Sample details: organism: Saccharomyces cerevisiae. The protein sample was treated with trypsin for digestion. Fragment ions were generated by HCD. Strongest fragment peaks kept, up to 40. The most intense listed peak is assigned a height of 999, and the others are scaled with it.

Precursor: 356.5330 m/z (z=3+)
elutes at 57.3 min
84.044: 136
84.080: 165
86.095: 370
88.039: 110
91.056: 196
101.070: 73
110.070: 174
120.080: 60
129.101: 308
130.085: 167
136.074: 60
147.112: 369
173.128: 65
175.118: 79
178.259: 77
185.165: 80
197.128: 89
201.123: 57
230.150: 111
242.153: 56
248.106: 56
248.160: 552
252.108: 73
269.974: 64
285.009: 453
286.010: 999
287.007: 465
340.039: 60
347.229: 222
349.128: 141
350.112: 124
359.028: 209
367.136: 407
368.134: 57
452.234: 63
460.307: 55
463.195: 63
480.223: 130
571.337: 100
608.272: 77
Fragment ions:
mz,ion
147.11,y1
248.16,y2
347.23,y3
460.31,y4
367.14,b3
480.22,b4
608.27,b5
129.10,y1-H2O
130.09,y1-NH3
230.15,y2-H2O
571.34,y5-NH3
349.13,b3-H2O
350.11,b3-NH3
463.20,b4-NH3
452.23,b8-H2O 2+
88.04,a1
173.13,VT-CO internal
201.12,VT internal
252.11,NH internal
84.04,imm. Q-NH3
84.08,imm. K-NH3
86.10,imm. L/I
101.07,imm. Q
110.07,imm. H
First choice: DNHIQIVTK (secure, 99%)
Modified residues: none
Molecular formula: C46H78N14O15
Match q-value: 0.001
Neutral mass: 1066.577 Da
Order not fixed by the main ion series: D1-H3